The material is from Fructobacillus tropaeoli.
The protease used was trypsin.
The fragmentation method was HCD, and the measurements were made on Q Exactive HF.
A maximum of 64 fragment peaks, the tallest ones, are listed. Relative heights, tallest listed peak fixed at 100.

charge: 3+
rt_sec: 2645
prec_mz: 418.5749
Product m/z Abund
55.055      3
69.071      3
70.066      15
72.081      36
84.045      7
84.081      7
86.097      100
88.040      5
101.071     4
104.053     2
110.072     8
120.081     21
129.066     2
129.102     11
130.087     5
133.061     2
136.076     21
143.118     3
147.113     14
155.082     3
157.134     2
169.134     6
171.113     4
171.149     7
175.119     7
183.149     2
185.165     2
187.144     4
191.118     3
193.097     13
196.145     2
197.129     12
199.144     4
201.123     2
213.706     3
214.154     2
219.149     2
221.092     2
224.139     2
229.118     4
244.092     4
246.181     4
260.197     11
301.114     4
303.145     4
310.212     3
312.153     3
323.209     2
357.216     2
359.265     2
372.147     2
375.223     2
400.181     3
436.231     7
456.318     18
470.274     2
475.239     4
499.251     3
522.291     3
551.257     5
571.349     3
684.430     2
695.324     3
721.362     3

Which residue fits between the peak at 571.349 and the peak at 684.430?
The observed gap, 113.081, agrees with the residue mass of leucine or isoleucine (L/I), 113.084.

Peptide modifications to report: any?
No modification to report.

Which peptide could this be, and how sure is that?
VVDQGALDPVIK
Probability: 0.99

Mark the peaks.
86.10 -> immonium L/I, 72.08 -> immonium V, 456.32 -> y4, 70.07 -> immonium P, 147.11 -> y1, 197.13 -> int PV, 260.20 -> y2, 129.10 -> y1-H2O, 84.05 -> immonium Q-NH3, 171.15 -> a2, 84.08 -> immonium K-NH3, 169.13 -> int PV-CO, 130.09 -> y1-NH3, 88.04 -> immonium D, 101.07 -> immonium Q, 301.11 -> int DQG, 199.14 -> b2, 229.12 -> int LD, 244.09 -> int DQ, 499.25 -> b5, 310.21 -> int PVI, 571.35 -> y5, 312.15 -> int DPV, 400.18 -> int VDQG, 201.12 -> int LD-CO, 684.43 -> y6, 129.07 -> int GA, 359.27 -> y3

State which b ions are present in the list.
b2 and b5.

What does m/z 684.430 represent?
Identity of m/z 684.430: y6 - the last 6 residues (LDPVIK), charge 1+.

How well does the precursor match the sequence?
The calculated m/z equals 418.5748; accordingly, the error equals +0.1 ppm.

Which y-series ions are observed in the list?
y1, y2, y3, y4, y5 and y6.